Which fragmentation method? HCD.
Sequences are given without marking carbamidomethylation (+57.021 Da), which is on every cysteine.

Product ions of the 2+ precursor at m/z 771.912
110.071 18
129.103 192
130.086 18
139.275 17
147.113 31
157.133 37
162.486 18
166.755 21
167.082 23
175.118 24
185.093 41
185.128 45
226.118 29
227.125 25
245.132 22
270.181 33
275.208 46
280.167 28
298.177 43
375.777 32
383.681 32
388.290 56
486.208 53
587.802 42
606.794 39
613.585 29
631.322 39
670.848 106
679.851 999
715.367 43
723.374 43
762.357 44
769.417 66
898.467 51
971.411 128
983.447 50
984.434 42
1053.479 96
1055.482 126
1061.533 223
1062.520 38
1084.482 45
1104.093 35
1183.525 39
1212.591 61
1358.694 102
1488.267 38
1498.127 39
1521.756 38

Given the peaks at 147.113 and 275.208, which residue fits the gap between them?
gap=128.095; residue=lysine (K); residue mass=128.095

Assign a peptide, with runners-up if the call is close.
LAPSIYEHEDIKK
Match confidence: firm, 99%
Other contenders: -

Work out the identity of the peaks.
110.071 is immonium H; 129.103 is y1-18; 130.086 is y1-17; 147.113 is y1; 157.133 is a2; 167.082 is PS-18 internal; 185.093 is PS internal; 185.128 is b2; 275.208 is y2; 280.167 is PSI-18 internal; 298.177 is PSI internal; 388.290 is y3; 587.802 is y9^2+; 631.322 is y10^2+; 670.848 is y11-18^2+; 679.851 is y11^2+; 715.367 is y12^2+; 769.417 is y6; 898.467 is y7; 1061.533 is y8; 1358.694 is y11

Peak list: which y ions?
y1, y2, y3, y6, y7, y8, y9, y10, y11 and y12.

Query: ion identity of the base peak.
At m/z 679.851: y11^2+, corresponding to the last 11 residues (PSIYEHEDIKK), charge 2+.

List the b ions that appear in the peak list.
b2.

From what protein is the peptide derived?
DNA replication licensing factor MCM4 (MCM4, P33991), residues 466 to 478.